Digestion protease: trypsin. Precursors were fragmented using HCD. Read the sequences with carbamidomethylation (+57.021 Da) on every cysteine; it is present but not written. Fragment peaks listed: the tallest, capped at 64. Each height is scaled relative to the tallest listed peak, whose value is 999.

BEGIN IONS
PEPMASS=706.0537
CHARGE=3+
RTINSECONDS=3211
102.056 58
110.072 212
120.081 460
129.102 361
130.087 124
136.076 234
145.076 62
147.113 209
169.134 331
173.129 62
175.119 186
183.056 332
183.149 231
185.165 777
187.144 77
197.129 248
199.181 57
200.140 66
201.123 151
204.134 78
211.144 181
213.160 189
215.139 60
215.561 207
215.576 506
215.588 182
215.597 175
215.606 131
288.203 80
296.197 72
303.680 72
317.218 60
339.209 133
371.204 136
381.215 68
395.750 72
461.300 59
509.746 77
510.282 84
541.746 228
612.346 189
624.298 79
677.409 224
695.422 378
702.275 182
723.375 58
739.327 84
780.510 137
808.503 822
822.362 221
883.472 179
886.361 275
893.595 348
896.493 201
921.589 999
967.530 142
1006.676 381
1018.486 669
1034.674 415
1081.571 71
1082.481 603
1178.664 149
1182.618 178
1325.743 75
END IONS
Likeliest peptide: RPILQSLLLPVM[Oxidation]DQDYAK
Match confidence: 99%
Other contenders: nothing close
Mods: oxidation on M12 | Chemical formula: C95H158N24O28S | Calculated monoisotopic mass: 2115.1398 Da | Cleavages seen: 9 of 17 | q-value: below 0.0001 | Protein: ER membrane protein complex subunit 1 (EMC1, Q8N766) | Position in protein: 621-638 | Observed mass: 2115.139 Da
Fragment ions: b8 (921.59), b7 (808.50), y9-CH4SO (1018.49), y9 (1082.48), b9 (1034.67), a9 (1006.68), b6 (695.42), y1-H2O (129.10), a8 (893.60), y7 (886.36), Imm-Y (136.08), y9^2+ (541.75), b6-H2O (677.41), y7-CH4SO (822.36), y1 (147.11), b3-H2O^2+ (175.12), PVM[Oxidation]DQD internal (702.28), y2-NH3 (201.12), a7 (780.51), b6-H2O^2+ (339.21), y1-NH3 (130.09), y6 (739.33), y5 (624.30), y9-CH4SO^2+ (509.75), b7-H2O^2+ (395.75), y3 (381.22), y2-H2O (200.14), b8^2+ (461.30)